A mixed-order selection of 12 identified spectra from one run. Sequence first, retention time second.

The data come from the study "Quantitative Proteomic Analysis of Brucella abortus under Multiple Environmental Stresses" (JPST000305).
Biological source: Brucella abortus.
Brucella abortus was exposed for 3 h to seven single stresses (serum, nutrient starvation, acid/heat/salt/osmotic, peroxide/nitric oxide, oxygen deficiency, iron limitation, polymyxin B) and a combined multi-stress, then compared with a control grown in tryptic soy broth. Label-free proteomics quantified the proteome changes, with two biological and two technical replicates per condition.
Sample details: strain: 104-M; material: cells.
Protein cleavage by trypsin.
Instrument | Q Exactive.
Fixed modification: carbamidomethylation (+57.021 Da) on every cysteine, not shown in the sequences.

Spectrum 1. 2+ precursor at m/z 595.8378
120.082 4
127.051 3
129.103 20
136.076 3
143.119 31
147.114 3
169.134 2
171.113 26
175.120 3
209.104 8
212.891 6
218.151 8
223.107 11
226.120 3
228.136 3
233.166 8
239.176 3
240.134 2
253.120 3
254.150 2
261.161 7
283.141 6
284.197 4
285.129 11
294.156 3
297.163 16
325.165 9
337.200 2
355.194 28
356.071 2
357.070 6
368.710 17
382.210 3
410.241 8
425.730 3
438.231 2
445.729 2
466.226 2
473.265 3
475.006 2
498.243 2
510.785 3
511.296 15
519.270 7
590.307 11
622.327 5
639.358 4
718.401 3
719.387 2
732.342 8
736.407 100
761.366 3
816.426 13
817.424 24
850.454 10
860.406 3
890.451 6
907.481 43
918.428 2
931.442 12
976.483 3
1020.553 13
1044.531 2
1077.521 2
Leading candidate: GLLGNPQGVHAK
Confidence: 99%
Lower-ranked matches: none close
Interpreted peaks: 129.103 is y1-H2O, 143.119 is a2, 147.114 is y1, 171.113 is b2, 209.104 is internal HA, 218.151 is y2, 226.120 is internal PQ, 283.141 is internal PQG, 284.197 is b3, 294.156 is internal GVH, 337.200 is y3-H2O, 368.710 is y7^2+, 382.210 is internal LGNP, 425.730 is y8^2+, 438.231 is b5-NH3, 445.729 is y9-NH3^2+, 510.785 is y10^2+, 511.296 is y5, 519.270 is internal PQGVH, 590.307 is internal PQGVHA, 622.327 is y6-NH3, 639.358 is y6, 719.387 is b8-H2O, 736.407 is y7, 850.454 is y8, 890.451 is y9-NH3, 907.481 is y9, 1020.553 is y10
Eluted at 26.8 min

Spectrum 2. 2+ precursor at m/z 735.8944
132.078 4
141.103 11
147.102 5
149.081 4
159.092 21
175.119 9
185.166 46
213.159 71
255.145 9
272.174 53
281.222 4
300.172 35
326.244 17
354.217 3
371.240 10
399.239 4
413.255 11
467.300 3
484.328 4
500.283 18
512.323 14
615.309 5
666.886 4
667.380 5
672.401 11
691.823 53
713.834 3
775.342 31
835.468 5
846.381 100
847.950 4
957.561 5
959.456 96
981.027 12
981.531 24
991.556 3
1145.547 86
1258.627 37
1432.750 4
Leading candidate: IVIWLACDEVPR
Confidence: 99%
Lower-ranked matches: none close
Interpreted peaks: 159.092 is immonium W, 175.119 is y1, 185.166 is a2, 213.159 is b2, 255.145 is y2-NH3, 272.174 is y2, 300.172 is internal IW, 326.244 is b3, 354.217 is y3-NH3, 371.240 is y3, 399.239 is internal VIW, 413.255 is internal IWL, 484.328 is a4, 500.283 is y4, 512.323 is b4, 615.309 is y5, 775.342 is y6, 846.381 is y7, 959.456 is y8, 1145.547 is y9, 1258.627 is y10
Eluted at 64.5 min

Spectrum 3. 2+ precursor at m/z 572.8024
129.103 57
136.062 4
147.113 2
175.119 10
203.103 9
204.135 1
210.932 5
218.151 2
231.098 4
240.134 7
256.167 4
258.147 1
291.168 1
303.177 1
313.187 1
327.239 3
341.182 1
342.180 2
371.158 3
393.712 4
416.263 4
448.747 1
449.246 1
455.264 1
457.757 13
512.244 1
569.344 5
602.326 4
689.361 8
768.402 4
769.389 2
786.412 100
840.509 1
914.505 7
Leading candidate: TEKPSGEIGAR
Confidence: 99%
Lower-ranked matches: none close
Interpreted peaks: 175.119 is y1, 203.103 is a2, 231.098 is b2, 240.134 is internal EK-H2O, 258.147 is internal EK, 303.177 is y3, 313.187 is internal KPS, 341.182 is b3-H2O, 371.158 is internal PSGE, 393.712 is y8^2+, 416.263 is y4, 448.747 is y9-H2O^2+, 449.246 is y9-NH3^2+, 457.757 is y9^2+, 602.326 is y6, 689.361 is y7, 768.402 is y8-H2O, 769.389 is y8-NH3, 786.412 is y8, 914.505 is y9
Eluted at 14.9 min

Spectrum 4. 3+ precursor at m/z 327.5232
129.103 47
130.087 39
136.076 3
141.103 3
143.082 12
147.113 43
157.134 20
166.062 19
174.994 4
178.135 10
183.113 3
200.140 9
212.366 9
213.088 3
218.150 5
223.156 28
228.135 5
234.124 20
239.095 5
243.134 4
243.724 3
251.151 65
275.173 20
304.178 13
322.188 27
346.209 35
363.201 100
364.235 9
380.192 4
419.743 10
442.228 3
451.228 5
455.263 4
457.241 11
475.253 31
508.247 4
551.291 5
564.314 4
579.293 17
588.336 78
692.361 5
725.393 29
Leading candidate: AALHLEAGAK
Confidence: 99%
Lower-ranked matches: none close
Interpreted peaks: 129.103 is y1-H2O, 130.087 is y1-NH3, 143.082 is b2, 147.113 is y1, 200.140 is y2-H2O, 218.150 is y2, 223.156 is internal LH-CO, 243.134 is internal LE, 251.151 is internal LH, 275.173 is y3, 322.188 is internal ALH, 346.209 is y4, 363.201 is y7^2+, 364.235 is internal LHL, 380.192 is internal HLE, 419.743 is y8^2+, 451.228 is internal HLEA, 455.263 is y9^2+, 457.241 is y5-H2O, 475.253 is y5, 588.336 is y6, 725.393 is y7
Eluted at 21.9 min

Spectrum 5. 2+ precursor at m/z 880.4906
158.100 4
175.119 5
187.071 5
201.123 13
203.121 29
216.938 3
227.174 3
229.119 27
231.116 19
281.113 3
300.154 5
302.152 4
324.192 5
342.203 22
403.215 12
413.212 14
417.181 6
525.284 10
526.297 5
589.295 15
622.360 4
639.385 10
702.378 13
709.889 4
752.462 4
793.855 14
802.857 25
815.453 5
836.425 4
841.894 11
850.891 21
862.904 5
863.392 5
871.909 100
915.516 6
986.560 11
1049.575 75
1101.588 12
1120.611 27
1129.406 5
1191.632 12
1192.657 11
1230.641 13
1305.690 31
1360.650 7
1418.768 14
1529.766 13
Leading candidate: EVLLNAAPHIIWPMR
Confidence: 99%
Lower-ranked matches: none close
Interpreted peaks: 175.119 is y1, 201.123 is a2, 227.174 is internal LL, 229.119 is b2, 324.192 is b3-H2O, 342.203 is b3, 403.215 is y3, 525.284 is y8^2+, 589.295 is y4, 622.360 is b6-H2O, 702.378 is y5, 709.889 is y12^2+, 815.453 is y6, 1049.575 is y8, 1120.611 is y9, 1191.632 is y10, 1305.690 is y11, 1418.768 is y12
Another precursor seems to contribute: MVADLEDAYILLHEK (2+), giving 231.116 is b2, 302.152 is b3, 413.212 is y3, 417.181 is b4, 526.297 is y4, 639.385 is y5, 752.462 is y6, 1101.588 is y9, 1230.641 is y10
Eluted at 66.0 min

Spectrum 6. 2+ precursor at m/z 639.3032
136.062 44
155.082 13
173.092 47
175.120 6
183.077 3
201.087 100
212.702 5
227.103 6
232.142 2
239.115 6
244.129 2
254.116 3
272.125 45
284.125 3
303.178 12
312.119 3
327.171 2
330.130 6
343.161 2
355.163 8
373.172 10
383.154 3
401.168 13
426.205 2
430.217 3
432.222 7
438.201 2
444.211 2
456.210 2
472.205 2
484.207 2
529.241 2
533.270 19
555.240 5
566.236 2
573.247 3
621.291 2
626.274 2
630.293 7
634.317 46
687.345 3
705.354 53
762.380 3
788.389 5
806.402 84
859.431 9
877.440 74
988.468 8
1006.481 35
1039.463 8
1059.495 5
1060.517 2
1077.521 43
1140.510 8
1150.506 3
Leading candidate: AEAEATATTEAGR
Confidence: 99%
Lower-ranked matches: none close
Interpreted peaks: 173.092 is a2, 175.120 is y1, 183.077 is b2-H2O, 201.087 is b2, 232.142 is y2, 244.129 is a3, 254.116 is b3-H2O, 272.125 is b3, 303.178 is y3, 312.119 is internal EAE-H2O, 330.130 is internal EAE, 373.172 is a4, 383.154 is b4-H2O, 401.168 is b4, 430.217 is y9-H2O^2+, 432.222 is y4, 444.211 is a5, 472.205 is b5, 533.270 is y5, 555.240 is b6-H2O, 573.247 is b6, 626.274 is b7-H2O, 630.293 is precursor-H2O^2+, 634.317 is y6, 687.345 is y7-H2O, 705.354 is y7, 788.389 is y8-H2O, 806.402 is y8, 859.431 is y9-H2O, 877.440 is y9, 988.468 is y10-H2O, 1006.481 is y10, 1077.521 is y11
Eluted at 15.4 min

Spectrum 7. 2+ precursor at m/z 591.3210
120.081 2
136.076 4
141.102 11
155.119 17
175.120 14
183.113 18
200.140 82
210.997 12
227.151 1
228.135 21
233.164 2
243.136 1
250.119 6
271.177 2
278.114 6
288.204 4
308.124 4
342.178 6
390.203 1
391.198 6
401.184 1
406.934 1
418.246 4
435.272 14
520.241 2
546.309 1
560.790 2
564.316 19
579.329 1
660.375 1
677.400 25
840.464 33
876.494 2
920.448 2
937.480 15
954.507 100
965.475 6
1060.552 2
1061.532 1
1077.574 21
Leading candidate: NINYLEFLR
Confidence: 99%
Lower-ranked matches: none close
Interpreted peaks: 120.081 is immonium F, 136.076 is immonium Y, 175.120 is y1, 200.140 is a2, 228.135 is b2, 243.136 is internal LE, 250.119 is internal NY-CO, 271.177 is y2-NH3, 278.114 is internal NY, 288.204 is y2, 342.178 is b3, 390.203 is internal LEF, 391.198 is internal INY, 418.246 is y3-NH3, 435.272 is y3, 520.241 is internal NYLE, 546.309 is y4-H2O, 564.316 is y4, 660.375 is y5-NH3, 677.400 is y5, 840.464 is y6, 937.480 is y7-NH3, 954.507 is y7
Eluted at 67.7 min

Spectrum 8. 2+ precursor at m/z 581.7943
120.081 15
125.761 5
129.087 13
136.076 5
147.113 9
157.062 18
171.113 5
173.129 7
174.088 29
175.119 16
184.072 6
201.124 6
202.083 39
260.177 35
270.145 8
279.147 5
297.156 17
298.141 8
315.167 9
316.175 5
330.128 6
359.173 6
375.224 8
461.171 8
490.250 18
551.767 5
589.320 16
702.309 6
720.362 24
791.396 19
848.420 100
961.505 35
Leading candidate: NSLGAMVDDIK
Confidence: 99%
Lower-ranked matches: none close
Interpreted peaks: 147.113 is y1, 171.113 is internal LG, 173.129 is internal SL-CO, 174.088 is a2, 184.072 is b2-H2O, 201.124 is internal SL, 202.083 is b2, 297.156 is b3-H2O, 298.141 is b3-NH3, 315.167 is b3, 330.128 is internal VDD, 359.173 is internal GAMV, 375.224 is y3, 461.171 is internal MVDD, 490.250 is y4, 589.320 is y5, 720.362 is y6, 791.396 is y7, 848.420 is y8, 961.505 is y9
Eluted at 49.8 min

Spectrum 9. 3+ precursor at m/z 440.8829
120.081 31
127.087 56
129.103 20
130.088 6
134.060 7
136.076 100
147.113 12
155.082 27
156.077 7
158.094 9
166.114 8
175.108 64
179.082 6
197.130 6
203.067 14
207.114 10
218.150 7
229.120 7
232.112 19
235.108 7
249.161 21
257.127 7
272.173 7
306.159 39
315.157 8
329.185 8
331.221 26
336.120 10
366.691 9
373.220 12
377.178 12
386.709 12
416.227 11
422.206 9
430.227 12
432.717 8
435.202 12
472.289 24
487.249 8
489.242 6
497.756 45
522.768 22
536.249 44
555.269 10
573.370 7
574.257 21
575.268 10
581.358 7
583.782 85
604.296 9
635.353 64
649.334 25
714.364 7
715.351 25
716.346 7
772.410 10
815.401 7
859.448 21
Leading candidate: GPGDYVSQADRR
Confidence: 99%
Lower-ranked matches: none close
Interpreted peaks: 127.087 is a2, 136.076 is immonium Y, 155.082 is b2, 158.094 is y1-NH3, 166.114 is y2^2+, 331.221 is y2, 336.120 is internal GDY, 366.691 is y6^2+, 416.227 is y7^2+, 435.202 is precursor-NH3^3+, 489.242 is y8-NH3^2+, 497.756 is y8^2+, 555.269 is y9^2+, 575.268 is y10-NH3^2+, 583.782 is y10^2+, 714.364 is y6-H2O, 715.351 is y6-NH3
Eluted at 24.5 min

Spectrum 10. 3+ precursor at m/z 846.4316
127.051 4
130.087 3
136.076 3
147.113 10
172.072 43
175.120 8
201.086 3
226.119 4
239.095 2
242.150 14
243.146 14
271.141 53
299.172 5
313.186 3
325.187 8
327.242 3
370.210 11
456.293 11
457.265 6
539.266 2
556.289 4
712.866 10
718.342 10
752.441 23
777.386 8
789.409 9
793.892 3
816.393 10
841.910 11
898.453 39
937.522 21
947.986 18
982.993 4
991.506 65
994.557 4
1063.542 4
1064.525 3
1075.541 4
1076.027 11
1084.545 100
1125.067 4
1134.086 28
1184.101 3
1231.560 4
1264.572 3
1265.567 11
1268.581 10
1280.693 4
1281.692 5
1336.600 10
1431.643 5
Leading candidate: GNVVWSVIEESREDGQPAQPAIR
Confidence: 99%
Lower-ranked matches: none close
Interpreted peaks: 172.072 is b2, 175.120 is y1, 226.119 is internal QP, 243.146 is a3, 271.141 is b3, 313.186 is internal NVV, 370.210 is b4, 456.293 is y4, 539.266 is b5-NH3, 556.289 is b5, 712.866 is y13^2+, 752.441 is y7, 777.386 is y14^2+, 789.409 is y21^3+, 841.910 is y15^2+, 898.453 is y16^2+, 937.522 is y9, 947.986 is y17^2+, 982.993 is y18-NH3^2+, 991.506 is y18^2+, 1075.541 is y19-H2O^2+, 1076.027 is y19-NH3^2+, 1084.545 is y19^2+, 1125.067 is y20-H2O^2+, 1134.086 is y20^2+
Eluted at 60.7 min

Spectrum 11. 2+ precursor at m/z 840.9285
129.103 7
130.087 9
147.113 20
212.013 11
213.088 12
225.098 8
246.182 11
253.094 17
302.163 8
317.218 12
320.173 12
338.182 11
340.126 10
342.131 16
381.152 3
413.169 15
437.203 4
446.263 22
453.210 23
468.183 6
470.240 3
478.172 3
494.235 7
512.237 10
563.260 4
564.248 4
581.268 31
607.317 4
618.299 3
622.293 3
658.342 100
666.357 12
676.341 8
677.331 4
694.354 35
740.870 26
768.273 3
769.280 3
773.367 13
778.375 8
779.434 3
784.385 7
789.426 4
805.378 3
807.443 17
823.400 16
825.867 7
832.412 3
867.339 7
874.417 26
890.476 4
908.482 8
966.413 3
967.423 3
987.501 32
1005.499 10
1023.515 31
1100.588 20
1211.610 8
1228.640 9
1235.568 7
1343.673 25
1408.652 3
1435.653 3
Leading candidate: LSHDQLLTDPDEAVK
Confidence: 99%
Lower-ranked matches: none close
Interpreted peaks: 129.103 is y1-H2O, 130.087 is y1-NH3, 147.113 is y1, 213.088 is internal DP, 225.098 is internal SH, 246.182 is y2, 253.094 is internal HD, 317.218 is y3, 320.173 is b3-H2O, 338.182 is b3, 340.126 is internal SHD, 342.131 is internal PDE, 381.152 is internal HDQ, 413.169 is internal PDEA, 446.263 is y4, 453.210 is b4, 468.183 is internal SHDQ, 494.235 is internal HDQL, 512.237 is internal PDEAV, 563.260 is b5-H2O, 564.248 is b5-NH3, 581.268 is b5, 618.299 is b11^2+, 658.342 is y6, 666.357 is a6, 676.341 is b6-H2O, 677.331 is b6-NH3, 694.354 is b6, 740.870 is y13^2+, 773.367 is y7, 784.385 is y14^2+, 789.426 is b7-H2O, 807.443 is b7, 832.412 is precursor-NH3^2+, 874.417 is y8, 890.476 is b8-H2O, 908.482 is b8, 987.501 is y9, 1005.499 is b9-H2O, 1023.515 is b9, 1100.588 is y10, 1211.610 is y11-NH3, 1228.640 is y11, 1343.673 is y12, 1435.653 is b13
Eluted at 39.8 min

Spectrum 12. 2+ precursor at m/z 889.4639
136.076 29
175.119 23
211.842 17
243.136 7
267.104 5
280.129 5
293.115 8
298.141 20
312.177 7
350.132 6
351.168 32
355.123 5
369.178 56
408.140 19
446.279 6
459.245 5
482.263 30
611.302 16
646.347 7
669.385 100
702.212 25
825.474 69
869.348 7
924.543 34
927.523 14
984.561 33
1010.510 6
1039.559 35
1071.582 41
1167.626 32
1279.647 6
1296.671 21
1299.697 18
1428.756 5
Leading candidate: [Gln->pyro-Glu]-QVSALEQDVGVPLFHR
Confidence: 99%
Lower-ranked matches: none close
Interpreted peaks: 175.119 is y1, 243.136 is internal LE, 280.129 is b3-H2O, 298.141 is b3, 312.177 is y2, 351.168 is b4-H2O, 369.178 is b4, 459.245 is y3, 482.263 is b5, 611.302 is b6, 669.385 is y5, 825.474 is y7, 924.543 is y8, 1039.559 is y9, 1167.626 is y10, 1279.647 is y11-NH3, 1296.671 is y11
Another precursor seems to contribute: GEYEDLSGPAIEAWLK (2+), giving 350.132 is b3, 446.279 is y3, 1071.582 is y10, 1299.697 is y12
Eluted at 70.0 min